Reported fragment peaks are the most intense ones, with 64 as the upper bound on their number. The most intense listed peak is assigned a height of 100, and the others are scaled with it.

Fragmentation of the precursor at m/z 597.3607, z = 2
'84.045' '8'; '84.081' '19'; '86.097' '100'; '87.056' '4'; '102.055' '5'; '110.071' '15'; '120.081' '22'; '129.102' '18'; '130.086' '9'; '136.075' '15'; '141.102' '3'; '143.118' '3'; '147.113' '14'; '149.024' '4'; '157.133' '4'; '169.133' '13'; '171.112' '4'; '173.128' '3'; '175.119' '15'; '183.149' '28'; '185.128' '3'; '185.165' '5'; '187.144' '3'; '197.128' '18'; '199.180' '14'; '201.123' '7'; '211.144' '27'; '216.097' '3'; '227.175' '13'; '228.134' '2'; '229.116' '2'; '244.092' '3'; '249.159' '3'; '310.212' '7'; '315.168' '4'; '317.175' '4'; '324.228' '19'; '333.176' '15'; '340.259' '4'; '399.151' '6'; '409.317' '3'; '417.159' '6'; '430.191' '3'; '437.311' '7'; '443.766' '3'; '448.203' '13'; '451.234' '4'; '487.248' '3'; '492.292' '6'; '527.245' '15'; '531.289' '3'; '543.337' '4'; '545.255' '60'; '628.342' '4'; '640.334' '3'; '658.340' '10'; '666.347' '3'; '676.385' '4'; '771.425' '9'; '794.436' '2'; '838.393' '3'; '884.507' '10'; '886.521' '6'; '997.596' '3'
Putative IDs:
  VPLLLLPN[Deamidated]GEK	99%
Error: +0.1 ppm; Cleavages seen: 8 of 10; Stretches of unproven order: V1-P2, G9-E10
Fragment annotation: 84.045 -> imm(E-H2O), 84.081 -> imm(K-NH3), 86.097 -> imm(L/I), 102.055 -> imm(E), 129.102 -> y1-H2O, 130.086 -> y1-NH3, 147.113 -> y1, 169.133 -> a2, 183.149 -> internal-PL-CO, 197.128 -> b2, 199.180 -> internal-LL-CO, 211.144 -> internal-PL, 227.175 -> internal-LL, 310.212 -> b3, 315.168 -> y3-H2O, 324.228 -> internal-PLL, 333.176 -> y3, 340.259 -> internal-LLL, 399.151 -> internal-PN[Deamidated]GE, 430.191 -> y4-H2O, 437.311 -> internal-PLLL, 448.203 -> y4, 527.245 -> y5-H2O, 545.255 -> y5, 640.334 -> y6-H2O, 658.340 -> y6, 771.425 -> y7, 884.507 -> y8, 997.596 -> y9

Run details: The sample material stems from Schistosoma mansoni. Sample conditions: material: male posterior third (back end); time: adult, 45 days after mouse infection; sex: male. Digested with trypsin.